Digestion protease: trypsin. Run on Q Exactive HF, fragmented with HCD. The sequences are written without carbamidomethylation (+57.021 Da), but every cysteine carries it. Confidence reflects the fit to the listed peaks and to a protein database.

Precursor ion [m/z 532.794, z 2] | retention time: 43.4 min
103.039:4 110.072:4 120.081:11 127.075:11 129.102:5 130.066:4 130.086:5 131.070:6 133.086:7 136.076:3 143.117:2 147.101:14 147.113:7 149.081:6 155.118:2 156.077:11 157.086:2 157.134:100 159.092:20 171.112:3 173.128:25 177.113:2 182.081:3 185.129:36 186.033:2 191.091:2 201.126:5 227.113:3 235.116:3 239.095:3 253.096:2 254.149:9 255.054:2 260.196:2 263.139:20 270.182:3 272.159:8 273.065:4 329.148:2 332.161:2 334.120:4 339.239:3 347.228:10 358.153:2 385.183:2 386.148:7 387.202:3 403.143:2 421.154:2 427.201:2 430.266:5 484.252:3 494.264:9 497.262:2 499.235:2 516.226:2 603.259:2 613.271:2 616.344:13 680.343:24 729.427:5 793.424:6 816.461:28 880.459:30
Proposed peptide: ALSLWM(+15.99)SIK - 99%
PTMs: oxidation on M6 | Chemical formula: C49H81N11O13S | Calculated monoisotopic mass: 1063.5736 Da | Share of listed intensity explained: 62% | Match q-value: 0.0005 | Precursor neutral mass: 1063.573 Da
Interpreted peaks: 147.113 [y1]; 260.196 [y2]; 347.228 [y3]; 494.264 [y4]; 680.343 [y5]; 793.424 [y6]; 880.459 [y7]; 185.129 [b2]; 272.159 [b3]; 129.102 [y1-H2O]; 130.086 [y1-NH3]; 430.266 [y4-CH4SO]; 616.344 [y5-CH4SO]; 332.161 [y5-NH3 2+]; 729.427 [y6-CH4SO]; 816.461 [y7-CH4SO]; 254.149 [b3-H2O]; 157.134 [a2]; 334.120 [int. WM(+15.99)]; 387.202 [int. SLW]; 403.143 [int. WM(+15.99)S-H2O]; 421.154 [int. WM(+15.99)S]; 159.092 [imm(W)]